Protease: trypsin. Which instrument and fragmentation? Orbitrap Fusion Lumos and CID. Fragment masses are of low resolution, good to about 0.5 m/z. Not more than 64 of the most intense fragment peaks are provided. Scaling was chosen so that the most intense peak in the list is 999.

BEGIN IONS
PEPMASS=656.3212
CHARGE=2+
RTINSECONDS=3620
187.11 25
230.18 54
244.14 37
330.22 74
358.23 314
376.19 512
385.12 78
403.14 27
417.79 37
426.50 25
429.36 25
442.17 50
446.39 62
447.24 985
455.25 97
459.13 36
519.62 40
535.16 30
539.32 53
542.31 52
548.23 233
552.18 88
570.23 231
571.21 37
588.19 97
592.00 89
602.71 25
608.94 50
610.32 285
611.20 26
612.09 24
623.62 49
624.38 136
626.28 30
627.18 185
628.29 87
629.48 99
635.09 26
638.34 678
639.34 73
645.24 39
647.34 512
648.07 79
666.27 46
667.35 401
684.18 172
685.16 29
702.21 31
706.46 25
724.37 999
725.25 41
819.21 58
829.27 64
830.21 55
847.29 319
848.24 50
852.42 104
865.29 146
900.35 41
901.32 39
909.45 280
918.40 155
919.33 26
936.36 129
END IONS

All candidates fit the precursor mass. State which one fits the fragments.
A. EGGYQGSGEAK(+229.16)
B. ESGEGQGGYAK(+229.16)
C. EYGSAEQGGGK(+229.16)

Option: B; peptide: ESGEGQGGYAK(+229.16). Looking at matched b and y ions, we get 8 for A, 18 for B and 4 for C.

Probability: 0.99
Ions assigned:
358.23 y1-H2O+
376.19 y1+
385.12 b4-H2O+
403.14 b4+
442.17 b5-H2O+
447.24 y2+
455.25 y7++
548.23 y9++
570.23 b6-H2O+
588.19 b6+
592.00 y10++
610.32 y3+
611.20 y3+ 13C
627.18 b7-H2O+
628.29 b7-H2O+ 13C
645.24 b7+
647.34 prec-H2O++
667.35 y4+
684.18 b8-H2O+
702.21 b8+
724.37 y5+
725.25 y5+ 13C
847.29 b9-H2O+
852.42 y6+
865.29 b9+
909.45 y7+
918.40 b10-H2O+
936.36 b10+